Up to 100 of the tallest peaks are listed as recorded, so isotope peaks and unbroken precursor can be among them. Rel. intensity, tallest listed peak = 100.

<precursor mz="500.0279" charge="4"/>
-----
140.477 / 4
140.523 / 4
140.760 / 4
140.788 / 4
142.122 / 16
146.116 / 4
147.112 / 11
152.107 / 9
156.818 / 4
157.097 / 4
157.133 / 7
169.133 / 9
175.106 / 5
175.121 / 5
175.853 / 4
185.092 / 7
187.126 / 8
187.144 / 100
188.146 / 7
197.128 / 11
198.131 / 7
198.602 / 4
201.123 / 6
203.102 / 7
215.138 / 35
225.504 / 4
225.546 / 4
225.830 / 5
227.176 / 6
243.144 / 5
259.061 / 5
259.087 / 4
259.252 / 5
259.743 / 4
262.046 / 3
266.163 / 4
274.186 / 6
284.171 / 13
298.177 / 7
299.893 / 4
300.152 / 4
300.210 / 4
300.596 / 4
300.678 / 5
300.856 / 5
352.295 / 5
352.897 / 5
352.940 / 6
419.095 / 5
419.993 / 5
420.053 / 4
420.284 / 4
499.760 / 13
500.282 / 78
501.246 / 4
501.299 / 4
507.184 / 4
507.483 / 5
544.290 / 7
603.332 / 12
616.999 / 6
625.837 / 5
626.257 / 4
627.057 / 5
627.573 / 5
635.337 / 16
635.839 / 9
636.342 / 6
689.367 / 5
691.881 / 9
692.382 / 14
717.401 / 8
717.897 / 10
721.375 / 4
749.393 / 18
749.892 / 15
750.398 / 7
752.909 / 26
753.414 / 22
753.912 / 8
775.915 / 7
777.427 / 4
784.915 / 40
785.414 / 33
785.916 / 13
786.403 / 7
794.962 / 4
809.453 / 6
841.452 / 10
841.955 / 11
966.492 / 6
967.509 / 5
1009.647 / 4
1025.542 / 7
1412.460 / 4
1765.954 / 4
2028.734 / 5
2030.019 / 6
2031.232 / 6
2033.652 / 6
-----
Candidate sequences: {"LTTLADLFRPPIDLM[Oxidation]HK": 0.99}
PTMs: oxidation on M15; Chemical formula: C91H149N23O25S; Calculated mass: 1996.0816 Da; Error: +0.5 ppm; Protein: UBX domain-containing protein 7 (UBXN7, O94888); Species: Homo sapiens; Neutral mass: 1996.082 Da
Fragment annotation: 147.112 = y1, 175.106 = TT-CO internal, 185.092 = TT-H2O internal, 187.144 = a2, 188.146 = a2 13C, 197.128 = b2-H2O, 203.102 = TT internal, 215.138 = b2, 284.171 = y2, 298.177 = b3-H2O, 300.152 = LAD internal, 544.290 = y4, 635.337 = y10 2+, 635.839 = y10 2+ 13C, 636.342 = y10 2+ 13C2, 691.881 = y11 2+, 692.382 = y11 2+ 13C, 749.393 = y12 2+, 749.892 = y12 2+ 13C, 750.398 = y12 2+ 13C2, 752.909 = y13-CH4SO 2+, 753.414 = y13-CH4SO 2+ 13C, 753.912 = y13-CH4SO 2+ 13C2, 775.915 = y13-H2O 2+, 784.915 = y13 2+, 785.414 = y13 2+ 13C, 785.916 = y13 2+ 13C2, 809.453 = y14-CH4SO 2+, 841.452 = y14 2+, 841.955 = y14 2+ 13C, 966.492 = y8

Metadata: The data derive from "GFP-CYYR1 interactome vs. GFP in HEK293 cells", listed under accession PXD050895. This one is from Homo sapiens. Experimental condition: strain: HEK293; material: cell lysate; extract: GFP-Trap affinity pull-down. Protein cleavage by trypsin. The peptide ions were fragmented by HCD; the mass spectrometer was Q Exactive HF-X.